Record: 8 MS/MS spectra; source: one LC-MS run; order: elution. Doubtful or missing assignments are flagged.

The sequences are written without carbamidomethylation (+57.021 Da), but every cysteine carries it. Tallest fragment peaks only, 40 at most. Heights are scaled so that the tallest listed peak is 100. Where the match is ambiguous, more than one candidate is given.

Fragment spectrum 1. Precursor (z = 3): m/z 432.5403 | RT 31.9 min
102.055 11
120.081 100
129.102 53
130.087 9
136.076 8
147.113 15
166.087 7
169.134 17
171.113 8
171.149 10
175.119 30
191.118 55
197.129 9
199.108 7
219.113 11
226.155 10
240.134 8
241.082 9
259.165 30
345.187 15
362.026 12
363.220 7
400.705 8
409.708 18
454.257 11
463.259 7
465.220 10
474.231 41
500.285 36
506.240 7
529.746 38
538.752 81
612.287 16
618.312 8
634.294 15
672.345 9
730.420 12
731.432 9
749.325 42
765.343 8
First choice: AFEEEGDSVRR picked at isotope +1 (99%)
Mods: none; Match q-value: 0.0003; Protein: SusD/RagB family protein (PBR_0284, D8DV05); Observed mass: 1294.599 Da (M+1 peak); Residues the ladder does not order: G6-D7, S8-R10
Annotated peaks: 102.055 imm. E, 120.081 imm. F, 175.119 y1, 191.118 a2, 219.113 b2, 259.165 y4^2, 345.187 y6^2, 400.705 y7-H2O^2, 409.708 y7^2, 474.231 y8^2, 529.746 y9-H2O^2, 538.752 y9^2, 612.287 y10^2, 672.345 y6-NH3

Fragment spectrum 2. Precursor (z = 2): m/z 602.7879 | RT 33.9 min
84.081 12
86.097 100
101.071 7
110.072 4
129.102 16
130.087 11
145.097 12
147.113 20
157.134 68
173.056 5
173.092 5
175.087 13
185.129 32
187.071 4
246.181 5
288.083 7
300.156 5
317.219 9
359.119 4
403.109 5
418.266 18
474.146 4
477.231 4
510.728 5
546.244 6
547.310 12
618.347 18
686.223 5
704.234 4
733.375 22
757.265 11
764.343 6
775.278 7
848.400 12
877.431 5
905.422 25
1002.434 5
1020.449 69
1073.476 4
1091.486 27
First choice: LAN[Deamidated]GDDAETAVK (99%)
Mods: deamidation on N3; Error: -0.6 ppm; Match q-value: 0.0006; Protein: Elongation factor Ts (tsf, D8DZY5); Observed mass: 1203.561 Da; Residues the ladder does not order: none
Annotated peaks: 84.081 imm. K-NH3, 86.097 imm. L/I, 129.102 y1-H2O, 130.087 y1-NH3, 145.097 internal-TA-CO, 147.113 y1, 157.134 a2, 173.056 internal-N[Deamidated]G, 173.092 internal-TA, 185.129 b2, 187.071 internal-AN[Deamidated], 246.181 y2, 288.083 internal-N[Deamidated]GD, 300.156 b3, 317.219 y3, 359.119 internal-AN[Deamidated]GD, 403.109 internal-N[Deamidated]GDD, 418.266 y4, 510.728 y10^2, 546.244 y11^2, 547.310 y5, 618.347 y6, 733.375 y7, 848.400 y8, 905.422 y9, 1002.434 y10-H2O, 1020.449 y10, 1073.476 y11-H2O, 1091.486 y11

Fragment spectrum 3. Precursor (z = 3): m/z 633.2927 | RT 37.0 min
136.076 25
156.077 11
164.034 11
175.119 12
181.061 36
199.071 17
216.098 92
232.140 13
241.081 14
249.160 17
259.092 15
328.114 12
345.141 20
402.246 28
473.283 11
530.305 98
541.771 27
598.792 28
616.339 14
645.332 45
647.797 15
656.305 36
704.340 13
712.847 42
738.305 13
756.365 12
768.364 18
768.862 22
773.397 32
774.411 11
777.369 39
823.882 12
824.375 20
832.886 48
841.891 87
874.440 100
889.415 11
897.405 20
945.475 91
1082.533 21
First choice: SQEEIDNHATQN[Deamidated]GAGLGR (99%)
Mods: deamidation on N12; Error: +0.0 ppm; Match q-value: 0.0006; Protein: TonB-dependent outer membrane receptor (PBR_2400, D8DUK7); Observed mass: 1896.856 Da; Residues the ladder does not order: S1-Q2, G15-L16
Annotated peaks: 175.119 y1, 199.071 b2-NH3, 216.098 b2, 232.140 y2, 241.081 internal-EE-H2O, 259.092 internal-EE, 328.114 b3-NH3, 345.141 b3, 402.246 y4, 473.283 y5, 530.305 y6, 541.771 y11^2, 598.792 y12^2, 645.332 y7, 647.797 y13-NH3^2, 656.305 y13^2, 704.340 y14-NH3^2, 712.847 y14^2, 756.365 y8-NH3, 768.364 y15-H2O^2, 768.862 y15-NH3^2, 773.397 y8, 777.369 y15^2, 832.886 y16-H2O^2, 841.891 y16^2, 874.440 y9, 897.405 y17-NH3^2, 945.475 y10, 1082.533 y11

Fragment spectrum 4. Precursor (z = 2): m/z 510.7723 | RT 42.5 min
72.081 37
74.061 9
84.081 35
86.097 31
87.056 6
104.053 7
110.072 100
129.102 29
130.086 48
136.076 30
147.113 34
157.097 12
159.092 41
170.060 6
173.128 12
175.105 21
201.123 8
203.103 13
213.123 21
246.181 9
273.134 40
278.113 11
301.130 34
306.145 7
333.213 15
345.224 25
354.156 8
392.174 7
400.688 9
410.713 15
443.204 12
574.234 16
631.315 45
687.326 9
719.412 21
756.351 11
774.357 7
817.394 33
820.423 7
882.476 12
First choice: HYAAMISVK picked at isotope +1 (99%)
Mods: none; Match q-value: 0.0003; Protein: Formate acetyltransferase (pflB, D8E078); Observed mass: 1019.530 Da (M+1 peak); Residues the ladder does not order: M5-I6
Annotated peaks: 72.081 imm. V, 84.081 imm. K-NH3, 86.097 imm. L/I, 104.053 imm. M, 110.072 imm. H, 129.102 y1-H2O, 130.086 y1-NH3, 136.076 imm. Y, 147.113 y1, 173.128 internal-IS-CO, 201.123 internal-IS, 246.181 y2, 273.134 a2, 301.130 b2, 306.145 internal-YAA, 333.213 y3, 354.156 b3-H2O, 443.204 b4, 687.326 b6, 719.412 y7, 756.351 b7-H2O, 774.357 b7, 882.476 y8

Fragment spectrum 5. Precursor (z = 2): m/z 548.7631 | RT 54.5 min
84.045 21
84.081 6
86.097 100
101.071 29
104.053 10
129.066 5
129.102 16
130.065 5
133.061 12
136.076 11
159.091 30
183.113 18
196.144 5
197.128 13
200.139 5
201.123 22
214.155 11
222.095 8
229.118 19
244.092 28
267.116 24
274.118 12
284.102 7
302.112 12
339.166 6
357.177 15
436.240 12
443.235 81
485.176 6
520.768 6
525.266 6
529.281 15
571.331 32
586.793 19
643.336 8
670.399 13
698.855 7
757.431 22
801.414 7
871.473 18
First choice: MYYLTNYK picked at isotope +1 (55%)
Observed mass: 1095.512 Da (M+1 peak)
Annotated peaks: 84.081 imm. K-NH3, 86.097 imm. L/I, 104.053 imm. M, 129.102 y1-H2O, 136.076 imm. Y, 267.116 a2, 525.266 y4, 801.414 y6

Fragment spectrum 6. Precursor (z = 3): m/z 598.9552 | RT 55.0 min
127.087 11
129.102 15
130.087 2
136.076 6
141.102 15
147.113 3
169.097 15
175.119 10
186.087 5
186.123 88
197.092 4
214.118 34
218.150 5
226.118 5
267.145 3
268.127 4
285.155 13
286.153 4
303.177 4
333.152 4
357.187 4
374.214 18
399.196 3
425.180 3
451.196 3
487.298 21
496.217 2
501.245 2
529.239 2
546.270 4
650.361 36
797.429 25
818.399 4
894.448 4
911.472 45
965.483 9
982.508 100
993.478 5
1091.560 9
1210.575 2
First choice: QQVFDSPTHAEYMIK picked at isotope +1 (40%)
Observed mass: 1793.844 Da (M+1 peak)
Annotated peaks: 129.102 y1-H2O, 130.087 y1-NH3, 136.076 imm. Y, 147.113 y1, 374.214 y3-NH3

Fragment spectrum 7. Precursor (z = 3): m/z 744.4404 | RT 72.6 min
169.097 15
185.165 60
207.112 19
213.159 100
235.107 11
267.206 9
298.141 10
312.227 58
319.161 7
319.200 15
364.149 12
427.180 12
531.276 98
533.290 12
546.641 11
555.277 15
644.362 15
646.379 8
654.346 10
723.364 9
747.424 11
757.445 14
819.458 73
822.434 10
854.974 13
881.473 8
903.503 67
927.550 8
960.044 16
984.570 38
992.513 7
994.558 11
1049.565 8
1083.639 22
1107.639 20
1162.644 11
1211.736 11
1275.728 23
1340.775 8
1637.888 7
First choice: VLVLPAPAEEKVGGIIIPDTAK picked at isotope +1 (99%)
Mods: none; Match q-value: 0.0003; Protein: Co-chaperonin GroES (groS, D8DZI5); Observed mass: 2230.299 Da (M+1 peak); Residues the ladder does not order: V1-L2, P7-E9, G14-I15, P18-D19, T20-K22
Annotated peaks: 169.097 internal-PA, 185.165 a2, 213.159 b2, 298.141 internal-PAE, 312.227 b3, 319.200 y3, 427.180 internal-PAEE, 531.276 y5, 555.277 internal-PAEEK, 644.362 y6, 654.346 internal-PAEEKV, 757.445 y7, 819.458 y16^2, 854.974 y17^2, 903.503 y18^2, 927.550 y9, 960.044 y19^2, 984.570 y10, 1083.639 y11, 1211.736 y12, 1340.775 y13

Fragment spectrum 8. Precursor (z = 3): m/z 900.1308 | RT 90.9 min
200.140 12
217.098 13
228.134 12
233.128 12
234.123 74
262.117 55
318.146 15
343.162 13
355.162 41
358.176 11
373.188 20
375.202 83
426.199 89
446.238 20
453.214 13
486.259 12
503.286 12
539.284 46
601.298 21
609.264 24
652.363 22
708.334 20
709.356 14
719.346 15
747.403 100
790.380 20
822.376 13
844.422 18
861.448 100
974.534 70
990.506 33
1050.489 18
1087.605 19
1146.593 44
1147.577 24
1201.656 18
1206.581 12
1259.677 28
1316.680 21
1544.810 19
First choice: NFIAPYGYQVNLDNLINPFQLDK picked at isotope +2 (85%); or NFIAPYGYQVN[Deamidated]LDNLINPFQLDK picked at isotope +1 (5%)
The extra dalton could be deamidation or an isotope peak.
Mods: none; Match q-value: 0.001; Protein: YARHG domain-containing protein (PBR_0857, D8E0N2); Observed mass: 2697.371 Da (M+2 peak); Residues the ladder does not order: N1-F2, P5-L12, P18-F19, Q20-K23
Annotated peaks for the leading candidate: 200.140 internal-QV-CO, 228.134 internal-QV, 234.123 a2, 262.117 b2, 318.146 internal-PYG, 343.162 internal-NLD, 358.176 b3-NH3, 373.188 internal-PFQ, 375.202 b3, 446.238 b4, 486.259 y4-NH3, 503.286 y4, 601.298 internal-PFQLD, 609.264 internal-PYGYQ, 708.334 internal-PYGYQV, 747.403 y6, 844.422 y7-NH3, 861.448 y7, 974.534 y8, 1087.605 y9, 1201.656 y10, 1316.680 y11

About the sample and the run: Species: Segatella baroniae B14. Sample conditions: strain: B14; material: cells; medium: M2-B. Digestion: trypsin. Which instrument and fragmentation? Q Exactive HF and HCD.